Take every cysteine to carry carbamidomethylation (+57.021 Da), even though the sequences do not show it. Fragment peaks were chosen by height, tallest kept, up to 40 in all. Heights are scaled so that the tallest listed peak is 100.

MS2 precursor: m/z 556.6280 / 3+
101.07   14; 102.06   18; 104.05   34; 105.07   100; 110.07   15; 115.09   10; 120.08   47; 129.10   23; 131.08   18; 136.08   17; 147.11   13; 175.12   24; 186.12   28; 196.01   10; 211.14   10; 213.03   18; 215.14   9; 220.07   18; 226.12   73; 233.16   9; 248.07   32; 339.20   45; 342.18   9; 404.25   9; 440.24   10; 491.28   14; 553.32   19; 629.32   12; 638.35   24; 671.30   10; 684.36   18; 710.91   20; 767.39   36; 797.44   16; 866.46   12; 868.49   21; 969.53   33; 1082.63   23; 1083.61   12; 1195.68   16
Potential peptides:
- SCPQIITALMLQHR (confidence 0.99)
PTMs: only the fixed ones
Molecular formula: C71H122N22O20S2
Calculated mass: 1666.8647 Da
Precursor error: -1.5 ppm
Matched intensity: 36%
Bonds covered: 8 of 13
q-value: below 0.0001
Protein match: URB2 ribosome biogenesis 2 homolog (S. cerevisiae) (Urb2, E9Q7L1)
Location: 1293-1306
Protein's organism: Mus musculus
Measured neutral mass: 1666.862 Da
Peak annotations: 101.07 = Imm-Q | 104.05 = Imm-M | 110.07 = Imm-H | 175.12 = y1 | 220.07 = a2 | 248.07 = b2 | 339.20 = int(PQI) | 440.24 = y3 | 553.32 = y4 | 684.36 = y5 | 710.91 = y12²⁺ | 797.44 = y6 | 868.49 = y7 | 969.53 = y8

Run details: The sample originates from Mus musculus. Experimental condition: strain: E14 embryonic stem cells; material: nuclear extract; genotype: endogenous N-terminal FLAG-HA-tagged Kat6b; treatment: FLAG affinity purification, bait KAT6B; extract: anti-FLAG pull-down eluate, in-gel trypsin digest. Protein cleavage by trypsin. MS instrument: Orbitrap Fusion Lumos | fragmentation: HCD.